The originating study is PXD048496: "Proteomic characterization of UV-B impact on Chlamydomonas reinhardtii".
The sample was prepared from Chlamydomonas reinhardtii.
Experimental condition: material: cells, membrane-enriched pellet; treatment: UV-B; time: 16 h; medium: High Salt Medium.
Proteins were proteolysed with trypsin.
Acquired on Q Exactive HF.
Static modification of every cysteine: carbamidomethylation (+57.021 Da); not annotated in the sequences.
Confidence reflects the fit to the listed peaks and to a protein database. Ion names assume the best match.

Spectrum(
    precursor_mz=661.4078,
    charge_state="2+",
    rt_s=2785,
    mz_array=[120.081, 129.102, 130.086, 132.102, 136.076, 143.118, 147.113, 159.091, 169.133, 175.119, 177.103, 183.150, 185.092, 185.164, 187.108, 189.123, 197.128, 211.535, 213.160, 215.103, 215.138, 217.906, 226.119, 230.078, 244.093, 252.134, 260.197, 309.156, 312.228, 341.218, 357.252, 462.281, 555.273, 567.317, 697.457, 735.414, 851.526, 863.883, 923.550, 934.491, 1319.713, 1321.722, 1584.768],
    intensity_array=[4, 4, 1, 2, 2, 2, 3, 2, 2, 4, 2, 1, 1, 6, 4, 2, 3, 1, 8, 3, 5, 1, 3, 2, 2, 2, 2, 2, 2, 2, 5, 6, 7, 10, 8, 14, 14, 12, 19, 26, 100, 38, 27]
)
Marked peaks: 147.113 (y1) | 260.197 (y2) | 357.252 (y3) | 697.457 (y7) | 923.550 (y9) | 462.281 (y9(2+)) | 213.160 (b2) | 312.228 (b3) | 129.102 (y1-H2O) | 130.086 (y1-NH3) | 185.164 (a2)
Sequences that fit: {"VLVSPEVAAVPLK": 0.99}
Precursor error: -0.5 ppm | Bond coverage: 7 of 12 | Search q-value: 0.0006 | Precursor neutral mass: 1320.801 Da | Stretches of unproven order: V1-L2, P5-E6, V7-V10